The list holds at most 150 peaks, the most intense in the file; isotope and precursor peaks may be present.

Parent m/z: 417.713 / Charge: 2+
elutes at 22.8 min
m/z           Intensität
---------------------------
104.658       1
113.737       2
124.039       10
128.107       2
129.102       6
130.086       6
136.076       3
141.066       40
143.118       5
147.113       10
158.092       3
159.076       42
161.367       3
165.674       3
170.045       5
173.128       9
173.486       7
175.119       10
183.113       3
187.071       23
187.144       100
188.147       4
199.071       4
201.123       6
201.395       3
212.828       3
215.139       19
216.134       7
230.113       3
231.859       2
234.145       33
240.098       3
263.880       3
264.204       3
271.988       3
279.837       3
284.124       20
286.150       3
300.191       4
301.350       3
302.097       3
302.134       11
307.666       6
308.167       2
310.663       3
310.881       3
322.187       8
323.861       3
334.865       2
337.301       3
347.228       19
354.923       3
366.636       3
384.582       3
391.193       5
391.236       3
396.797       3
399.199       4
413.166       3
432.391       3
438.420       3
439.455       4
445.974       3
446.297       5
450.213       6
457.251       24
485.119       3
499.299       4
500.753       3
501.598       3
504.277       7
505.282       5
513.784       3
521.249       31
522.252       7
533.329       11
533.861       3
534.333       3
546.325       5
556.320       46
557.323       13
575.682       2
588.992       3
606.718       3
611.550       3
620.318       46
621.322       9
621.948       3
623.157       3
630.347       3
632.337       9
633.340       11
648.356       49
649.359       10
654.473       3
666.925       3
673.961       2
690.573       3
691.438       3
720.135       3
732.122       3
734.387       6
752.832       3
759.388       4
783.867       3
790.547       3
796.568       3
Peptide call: GEDSVISK 0.99
Molecular formula: C34H59N9O15
Cleavages seen: 6 of 7
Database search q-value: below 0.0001
Protein's organism: Chlamydomonas reinhardtii
Order not fixed by the main ion series: G1-E2
Interpreted peaks: 129.102 [y1-H2O]; 130.086 [y1-NH3]; 147.113 [y1]; 159.076 [a2]; 187.071 [b2]; 215.139 [y4-NH3(2+)]; 216.134 [y2-H2O]; 234.145 [y2]; 284.124 [internal DSV-H2O]; 300.191 [internal SVI]; 302.097 [b3]; 302.134 [internal DSV]; 347.228 [y3]; 446.297 [y4]; 533.329 [y5]; 534.333 [y5 M+1]; 630.347 [y6-H2O]; 648.356 [y6]; 649.359 [y6 M+1]; 759.388 [y7-H2O]

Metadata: The sample was taken from Chlamydomonas reinhardtii. Conditions of this sample: material: soluble secretome of mating gametes; extract: SDS-PAGE gel slice, tryptic digest. Cleavage enzyme: trypsin. Data acquired on Orbitrap Fusion.